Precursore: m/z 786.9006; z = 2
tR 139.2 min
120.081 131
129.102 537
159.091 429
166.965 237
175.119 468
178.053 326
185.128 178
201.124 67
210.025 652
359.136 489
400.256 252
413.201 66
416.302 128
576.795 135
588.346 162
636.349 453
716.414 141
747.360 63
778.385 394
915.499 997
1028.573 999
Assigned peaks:
159.091 → imm W
175.119 → y1
359.136 → b3
416.302 → y3
588.346 → y5
636.349 → y11++
716.414 → y6
778.385 → parent-NH3++
915.499 → y8
1028.573 → y9
Hits:
* WDGWLQAQGDKIR, probability 0.99
PTMs: none | Mass error: +1.4 ppm | Explained intensity: 64% | Cleavages seen: 8 of 12 | Source protein: Glutathione S-transferase family protein (PP_0335, Q88QZ9) | Location: 127-139 | Residues the ladder does not order: W1-D2, Q6-A7, G9-D10, K11-I12

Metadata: In terms of species, the sample is from Pseudomonas putida KT2440. Conditions of this sample: strain: PaW85 (KT2440 isogenic); material: whole cells; genotype: wild type; medium: M9 glucose + casamino acids; time: mid-log phase. Proteins were proteolysed with trypsin. Which instrument? LTQ Orbitrap XL.